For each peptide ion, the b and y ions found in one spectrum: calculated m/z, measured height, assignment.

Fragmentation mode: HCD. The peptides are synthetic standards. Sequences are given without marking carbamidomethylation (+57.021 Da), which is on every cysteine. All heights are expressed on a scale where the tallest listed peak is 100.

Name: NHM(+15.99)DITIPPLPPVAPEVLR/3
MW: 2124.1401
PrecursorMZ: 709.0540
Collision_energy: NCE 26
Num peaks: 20
440.766 6 y_8(2+)
469.724 5 b_8(2+)
489.293 100 y_9(2+)
514.171 1 b_4
518.250 4 b_9(2+)
574.792 1 b_10(2+)
613.367 3 y_5
623.318 2 b_11(2+)
627.255 2 b_5
642.887 45 y_12(2+)
684.404 2 y_6
728.303 5 b_6
783.472 2 y_7
841.387 21 b_7
880.525 11 y_8
977.578 26 y_9
1090.662 2 y_10
1148.577 9 b_10
1187.715 4 y_11
1284.767 1 y_12

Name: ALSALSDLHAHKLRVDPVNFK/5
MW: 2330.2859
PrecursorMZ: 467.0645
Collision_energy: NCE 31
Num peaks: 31
147.113 28 y_1
185.128 34 b_2
254.150 10 y_4(2+)
272.160 10 b_3
294.181 20 y_2
343.198 3 b_4
408.224 16 y_3
451.598 1 y_11(3+)
475.277 2 y_12(3+)
487.775 1 y_8(2+)
507.293 3 y_4
520.963 24 y_13(3+)
538.314 4 b_15(3+)
543.314 1 b_6
544.317 5 y_9(2+)
558.658 26 y_14(3+)
597.000 19 y_15(3+)
604.345 48 y_5
608.364 9 y_10(2+)
626.011 100 y_16(3+)
663.706 68 y_17(3+)
676.893 15 y_11(2+)
687.385 16 y_18(3+)
712.412 25 y_12(2+)
716.396 7 y_19(3+)
719.372 2 y_6
780.942 13 y_13(2+)
818.441 1 y_7
837.484 5 y_14(2+)
894.997 3 y_15(2+)
938.513 6 y_16(2+)

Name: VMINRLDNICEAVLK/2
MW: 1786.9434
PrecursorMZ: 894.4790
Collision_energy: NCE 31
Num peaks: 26
147.113 50 y_1
231.116 13 b_2
260.197 100 y_2
359.265 26 y_3
430.302 23 y_4
478.753 5 b_8(2+)
535.295 12 b_9(2+)
559.345 11 y_5
614.344 4 b_5
615.310 25 b_10(2+)
679.831 82 b_11(2+)
715.350 74 b_12(2+)
719.376 21 y_6
764.884 10 b_13(2+)
779.424 6 y_13(2+)
842.455 41 b_7
844.945 3 y_14(2+)
946.503 22 y_8
956.498 21 b_8
1061.530 5 y_9
1069.582 59 b_9
1229.613 16 b_10
1358.656 29 b_11
1429.693 59 b_12
1528.761 68 b_13
1641.845 33 b_14

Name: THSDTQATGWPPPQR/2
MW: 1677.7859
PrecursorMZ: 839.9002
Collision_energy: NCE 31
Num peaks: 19
175.119 6 y_1
239.114 49 b_2
326.146 12 b_3
441.173 5 b_4
497.283 22 y_4
542.221 3 b_5
594.336 100 y_5
670.279 7 b_6
741.316 4 b_7
789.376 4 y_14(2+)
837.437 17 y_7
899.385 4 b_9
938.484 18 y_8
1009.521 20 y_9
1085.465 26 b_10
1137.580 6 y_10
1238.628 12 y_11
1353.655 6 y_12
1440.687 41 y_13

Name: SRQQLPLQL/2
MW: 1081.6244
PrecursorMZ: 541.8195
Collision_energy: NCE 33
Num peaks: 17
132.102 8 y_1
244.140 4 b_2
250.632 4 b_4(2+)
260.160 16 y_2
307.174 9 b_5(2+)
355.701 32 b_6(2+)
372.199 3 b_3
373.245 2 y_3
412.243 3 b_7(2+)
470.297 15 y_4
476.272 2 b_8(2+)
500.258 25 b_4
583.381 1 y_5
613.342 100 b_5
710.394 5 b_6
823.478 57 b_7
951.537 10 b_8

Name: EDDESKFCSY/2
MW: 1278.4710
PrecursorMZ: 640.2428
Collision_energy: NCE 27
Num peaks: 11
182.081 100 y_1
245.077 18 b_2
269.113 56 y_2
429.144 13 y_3
704.307 23 y_5
791.339 43 y_6
920.382 19 y_7
1011.372 8 b_8
1035.409 24 y_8
1098.404 11 b_9
1150.436 8 y_9